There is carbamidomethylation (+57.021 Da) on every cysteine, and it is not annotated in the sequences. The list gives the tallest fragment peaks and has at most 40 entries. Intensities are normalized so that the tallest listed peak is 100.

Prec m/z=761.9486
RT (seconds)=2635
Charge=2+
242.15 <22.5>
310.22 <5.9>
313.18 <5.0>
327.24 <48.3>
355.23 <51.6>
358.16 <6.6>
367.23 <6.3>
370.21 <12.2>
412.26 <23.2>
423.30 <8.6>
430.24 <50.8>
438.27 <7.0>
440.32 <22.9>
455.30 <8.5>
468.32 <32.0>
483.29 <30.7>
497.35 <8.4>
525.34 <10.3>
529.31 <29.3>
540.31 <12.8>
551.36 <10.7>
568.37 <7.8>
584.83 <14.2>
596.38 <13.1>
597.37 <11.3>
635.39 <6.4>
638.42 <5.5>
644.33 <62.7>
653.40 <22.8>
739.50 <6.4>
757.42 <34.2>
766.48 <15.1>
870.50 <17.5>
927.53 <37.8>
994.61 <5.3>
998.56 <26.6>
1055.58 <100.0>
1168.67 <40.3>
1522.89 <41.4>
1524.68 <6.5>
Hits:
1. LGAILGAGLLDVPASR, probability 0.99
Modified residues: none
Precursor mass error: -3.4 ppm
Share of listed intensity explained: 80%
Cleavages seen: 10 of 15
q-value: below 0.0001
Protein: Translocation and assembly module subunit TamA (CCNA_01675, A0A0H3C7Z3)
Position in protein: 465-480
Stretches of unproven order: L1-A3, P13-R16
Annotated peaks:
  242.15 b3
  327.24 a4
  355.23 b4
  430.24 y4
  440.32 a5
  468.32 b5
  497.35 a6
  525.34 b6
  529.31 y5
  584.83 y12^2
  596.38 b7
  635.39 b8-H2O
  644.33 y6
  653.40 b8
  757.42 y7
  766.48 b9
  870.50 y8
  927.53 y9
  994.61 b11
  998.56 y10
  1055.58 y11
  1168.67 y12
  1522.89 p

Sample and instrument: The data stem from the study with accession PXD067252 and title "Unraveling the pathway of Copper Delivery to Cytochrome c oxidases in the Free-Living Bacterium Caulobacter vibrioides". Origin (species): Caulobacter vibrioides NA1000. Experimental condition: strain: NA1000; material: whole cells. Digestion enzyme: trypsin. Instrument | timsTOF Pro.